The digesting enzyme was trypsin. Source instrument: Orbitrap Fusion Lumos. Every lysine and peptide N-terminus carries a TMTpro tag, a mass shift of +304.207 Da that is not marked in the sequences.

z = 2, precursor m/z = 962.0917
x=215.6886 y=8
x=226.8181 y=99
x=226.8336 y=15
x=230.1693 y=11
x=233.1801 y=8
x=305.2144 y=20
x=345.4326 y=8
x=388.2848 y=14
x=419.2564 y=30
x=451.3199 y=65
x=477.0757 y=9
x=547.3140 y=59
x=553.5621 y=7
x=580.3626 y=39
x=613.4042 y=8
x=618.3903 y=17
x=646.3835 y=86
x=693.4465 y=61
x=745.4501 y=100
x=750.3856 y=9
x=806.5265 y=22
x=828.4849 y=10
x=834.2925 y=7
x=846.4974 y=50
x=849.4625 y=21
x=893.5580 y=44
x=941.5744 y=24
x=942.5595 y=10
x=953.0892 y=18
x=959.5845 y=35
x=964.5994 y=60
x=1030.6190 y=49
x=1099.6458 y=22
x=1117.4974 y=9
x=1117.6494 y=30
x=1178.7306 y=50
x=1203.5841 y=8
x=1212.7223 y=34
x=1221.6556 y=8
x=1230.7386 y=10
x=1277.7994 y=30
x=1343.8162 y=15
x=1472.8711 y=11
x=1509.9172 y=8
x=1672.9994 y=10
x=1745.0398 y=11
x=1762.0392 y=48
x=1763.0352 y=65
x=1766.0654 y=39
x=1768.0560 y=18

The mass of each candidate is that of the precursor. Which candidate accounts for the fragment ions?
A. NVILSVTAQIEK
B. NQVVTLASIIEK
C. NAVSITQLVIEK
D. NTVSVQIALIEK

Select B (NQVVTLASIIEK). b and y ions with a match: 7 for A, 19 for B, 7 for C and 9 for D.

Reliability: 0.99
Explained peaks: intact tag (305.2144), b1 (419.2564), y1 (451.3199), b2 (547.3140), y2 (580.3626), a3 (618.3903), b3 (646.3835), y3 (693.4465), b4 (745.4501), y4 (806.5265), b5-H2O (828.4849), b5 (846.4974), y5 (893.5580), b6-H2O (941.5744), b6-NH3 (942.5595), precursor-H2O++ (953.0892), b6 (959.5845), y6 (964.5994), b7 (1030.6190), b8-H2O (1099.6458), b8 (1117.6494), y8 (1178.7306), b9-H2O (1212.7223), b9 (1230.7386), y9 (1277.7994), b10 (1343.8162), b11 (1472.8711)